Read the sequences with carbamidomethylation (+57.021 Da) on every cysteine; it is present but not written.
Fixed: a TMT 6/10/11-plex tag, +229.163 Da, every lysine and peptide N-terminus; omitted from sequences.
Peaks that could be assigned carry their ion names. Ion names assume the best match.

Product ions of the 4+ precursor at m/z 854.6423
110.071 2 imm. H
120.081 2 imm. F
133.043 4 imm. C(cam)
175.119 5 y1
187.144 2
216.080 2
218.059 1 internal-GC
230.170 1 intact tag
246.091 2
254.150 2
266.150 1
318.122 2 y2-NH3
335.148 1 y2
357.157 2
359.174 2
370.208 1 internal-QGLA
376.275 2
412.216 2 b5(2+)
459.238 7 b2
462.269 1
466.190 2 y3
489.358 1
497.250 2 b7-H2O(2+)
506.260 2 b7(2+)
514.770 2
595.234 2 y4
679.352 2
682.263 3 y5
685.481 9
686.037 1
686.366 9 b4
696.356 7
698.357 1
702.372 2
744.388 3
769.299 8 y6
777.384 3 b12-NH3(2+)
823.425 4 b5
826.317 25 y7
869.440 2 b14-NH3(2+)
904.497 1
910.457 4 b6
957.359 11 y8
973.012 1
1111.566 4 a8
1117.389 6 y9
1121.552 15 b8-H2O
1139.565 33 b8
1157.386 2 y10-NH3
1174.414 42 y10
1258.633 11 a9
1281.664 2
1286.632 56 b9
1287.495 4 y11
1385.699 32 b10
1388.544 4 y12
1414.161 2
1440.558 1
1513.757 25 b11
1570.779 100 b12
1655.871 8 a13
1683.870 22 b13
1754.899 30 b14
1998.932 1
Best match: NDLNHSTQFVQGLALCTLGCMGSSEMCR, almost certain, 99%
Molecular formula: C136[13C]4H228N41[15N]O47S5 | Monoisotopic mass: 3414.5450 Da | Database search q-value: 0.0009 | Protein match: AP-1 complex subunit gamma-1 (AP1G1, O43747) | Residues the ladder does not order: N1-D2, L3-N4, L15-C16

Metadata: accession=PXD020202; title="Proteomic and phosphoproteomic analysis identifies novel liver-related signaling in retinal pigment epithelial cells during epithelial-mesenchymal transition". Sample: Homo sapiens. Sample details: strain: hiPSC-derived retinal pigment epithelium (from IMR-90 fibroblast iPSCs); material: cells. The peptides come from proteins digested with trypsin. The mass spectrometer used for acquisition was Q Exactive. Fragments with a clear isotope pattern were recalculated as singly charged ions.